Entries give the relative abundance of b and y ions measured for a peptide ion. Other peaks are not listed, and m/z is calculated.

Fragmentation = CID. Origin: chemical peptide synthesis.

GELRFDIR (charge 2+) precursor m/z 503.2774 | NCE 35
175.119 / 4 = y1
288.203 / 85 = y2
410.245 / 18 = y6(2+)
718.352 / 100 = b6
831.436 / 1 = b7

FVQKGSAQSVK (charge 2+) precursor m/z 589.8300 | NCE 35
246.181 / 2 = y2
247.144 / 10 = b2
333.213 / 6 = y3
375.203 / 15 = b3
402.732 / 2 = y8(2+)
423.727 / 2 = b8(2+)
461.272 / 4 = y4
466.762 / 13 = y9(2+)
467.243 / 6 = b9(2+)
503.298 / 5 = b4
516.777 / 15 = b10(2+)
532.309 / 8 = y5
560.319 / 3 = b5
619.341 / 10 = y6
647.351 / 1 = b6
676.362 / 100 = y7
718.388 / 3 = b7
804.457 / 39 = y8
846.447 / 4 = b8
932.516 / 19 = y9
933.479 / 12 = b9
1031.584 / 2 = y10
1032.547 / 12 = b10

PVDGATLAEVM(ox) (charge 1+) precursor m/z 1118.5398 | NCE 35
312.155 / 1 = b3
369.177 / 2 = b4
394.164 / 2 = y3
440.214 / 15 = b5
465.201 / 3 = y4
541.262 / 7 = b6
578.285 / 6 = y5
654.346 / 22 = b7
679.333 / 8 = y6
725.383 / 27 = b8
807.392 / 5 = y8
854.425 / 82 = b9
922.419 / 4 = y9
953.494 / 100 = b10

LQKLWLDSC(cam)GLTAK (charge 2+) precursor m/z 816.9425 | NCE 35
242.150 / 7 = b2
319.198 / 5 = y3
370.245 / 8 = b3
432.282 / 3 = y4
449.263 / 2 = b7(2+)
482.742 / 3 = y9(2+)
483.329 / 35 = b4
489.303 / 5 = y5
492.779 / 1 = b8(2+)
572.795 / 4 = b9(2+)
575.782 / 2 = y10(2+)
632.324 / 2 = y11(2+)
649.334 / 6 = y6
657.847 / 2 = b11(2+)
669.408 / 26 = b5
696.371 / 59 = y12(2+)
708.371 / 4 = b12(2+)
736.366 / 41 = y7
743.890 / 6 = b13(2+)
760.401 / 15 = y13(2+)
782.492 / 28 = b6
851.393 / 39 = y8
897.519 / 23 = b7
964.477 / 51 = y9
984.551 / 4 = b8
1144.582 / 4 = b9
1150.556 / 100 = y10
1201.603 / 2 = b10
1263.640 / 42 = y11
1314.688 / 10 = b11
1391.735 / 15 = y12
1415.735 / 5 = b12
1486.772 / 5 = b13

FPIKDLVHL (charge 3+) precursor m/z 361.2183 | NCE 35
132.102 / 2 = y1
245.128 / 3 = b2
269.161 / 2 = y2
301.171 / 4 = b5(2+)
368.229 / 3 = y3
419.263 / 23 = y7(2+)
467.790 / 100 = y8(2+)
475.777 / 8 = b8(2+)
481.313 / 2 = y4
486.307 / 1 = b4
596.340 / 3 = y5
724.435 / 2 = y6